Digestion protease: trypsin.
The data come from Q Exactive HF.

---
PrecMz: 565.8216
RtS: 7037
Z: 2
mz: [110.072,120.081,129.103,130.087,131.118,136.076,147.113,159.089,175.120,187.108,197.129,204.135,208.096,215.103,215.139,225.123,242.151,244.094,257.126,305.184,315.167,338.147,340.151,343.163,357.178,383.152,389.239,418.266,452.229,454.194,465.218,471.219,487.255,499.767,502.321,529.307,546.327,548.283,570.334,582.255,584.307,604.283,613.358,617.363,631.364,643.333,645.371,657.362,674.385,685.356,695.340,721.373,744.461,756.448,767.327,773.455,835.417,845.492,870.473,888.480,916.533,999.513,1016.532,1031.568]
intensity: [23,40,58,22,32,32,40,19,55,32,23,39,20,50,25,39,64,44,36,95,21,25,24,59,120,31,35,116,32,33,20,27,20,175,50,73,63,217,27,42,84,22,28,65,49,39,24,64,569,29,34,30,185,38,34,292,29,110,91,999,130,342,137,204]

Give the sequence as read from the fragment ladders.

The precursor m/z of 565.8216 at charge 2+ translates to a neutral mass of 1129.629 Da.

y ladder, starting at 19.018 for water plus a proton, read from the C-terminus:
y1 147.113: +128.095 = K
y3 389.239: +242.126 = tentatively E + L/I, or K + N, order unknown
y4 502.321: +113.082 = L/I
y5 631.364: +129.043 = E
y6 744.461: +113.097 = L/I
y7 845.492: +101.031 = T
y8 916.533: +71.041 = A
y9 1031.568: +115.035 = D
Taking the last y ion from MH+ leaves 99.07 = V

Together the steps give VDATLEL<242.126>K, with each open stretch written as its mass. Read L as L or I.

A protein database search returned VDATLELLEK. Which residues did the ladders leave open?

242.126 = LE (calculated 242.127)
Its calculated mass is 1129.623 Da, and the precursor gives 1129.629.

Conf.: almost certain, 99%
Peak annotations: y1 +K 147.11, y3 +LE 389.24, y4 +L 502.32, y5 +E 631.36, y6 +L 744.46, y7 +T 845.49, y8 +A 916.53, y9 +D 1031.57, b2 +VD 215.10, y1-H2O 129.10, y1-NH3 130.09, y5-H2O 613.36, a2 187.11